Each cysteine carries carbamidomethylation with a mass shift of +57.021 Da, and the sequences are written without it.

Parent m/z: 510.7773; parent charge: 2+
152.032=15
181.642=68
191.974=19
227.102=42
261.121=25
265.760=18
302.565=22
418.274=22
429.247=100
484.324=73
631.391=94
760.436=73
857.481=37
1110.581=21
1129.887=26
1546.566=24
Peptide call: YPEFPVLR (confidence 0.99)
Monoisotopic mass: 1019.5440 Da
Matched intensity: 65%
Bonds covered: 4 of 7
Source protein: V-type proton ATPase catalytic subunit A (VMA1, P17255)
Protein positions: 930-937
Species: Saccharomyces cerevisiae
Neutral mass: 1019.540 Da
Termini: one end was not made by the enzyme
Matched peaks: 227.102 internal PE; 261.121 b2; 429.247 y7 2+; 484.324 y4; 631.391 y5; 760.436 y6; 857.481 y7

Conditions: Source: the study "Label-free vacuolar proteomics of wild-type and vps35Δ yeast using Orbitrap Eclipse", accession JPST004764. Sampled organism(s): Saccharomyces cerevisiae. Conditions of this sample: strain: BY4741; material: isolated vacuoles; genotype: wild type; time: stationary phase. Digestion: trypsin. Tandem mass spectra were obtained on Orbitrap Eclipse by means of HCD fragmentation.